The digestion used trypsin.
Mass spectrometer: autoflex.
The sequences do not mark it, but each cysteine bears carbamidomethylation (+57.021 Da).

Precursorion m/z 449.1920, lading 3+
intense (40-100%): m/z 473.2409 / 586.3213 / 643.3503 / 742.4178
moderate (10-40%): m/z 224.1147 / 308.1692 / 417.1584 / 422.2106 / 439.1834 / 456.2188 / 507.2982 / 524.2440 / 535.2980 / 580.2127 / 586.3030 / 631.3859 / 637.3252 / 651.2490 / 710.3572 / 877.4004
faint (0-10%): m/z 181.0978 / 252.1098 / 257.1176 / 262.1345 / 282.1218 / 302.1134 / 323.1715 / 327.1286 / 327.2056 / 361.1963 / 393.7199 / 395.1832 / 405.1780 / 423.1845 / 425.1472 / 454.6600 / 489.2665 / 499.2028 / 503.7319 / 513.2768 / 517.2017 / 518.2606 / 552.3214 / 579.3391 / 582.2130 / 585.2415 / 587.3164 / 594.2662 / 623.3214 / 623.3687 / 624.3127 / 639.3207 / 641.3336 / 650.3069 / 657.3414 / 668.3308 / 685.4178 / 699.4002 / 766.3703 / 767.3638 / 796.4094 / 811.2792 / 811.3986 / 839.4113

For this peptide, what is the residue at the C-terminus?
The residue is histidine (H).

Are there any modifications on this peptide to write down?
Nope.

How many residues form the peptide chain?
The peptide is 11 residues long.

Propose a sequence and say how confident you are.
GLHNLCAYCTH
Assignment confidence: very strong

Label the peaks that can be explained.
580.2127 -> y4; 651.2490 -> y5; 535.2980 -> b5; 422.2106 -> b4; 507.2982 -> a5; 308.1692 -> b3; 425.1472 -> YCT internal; 811.2792 -> y6

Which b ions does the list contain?
b3, b4 and b5.

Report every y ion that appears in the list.
y4, y5 and y6.

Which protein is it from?
Metaxin-1 (MTX1, Q13505), residues 375 to 385.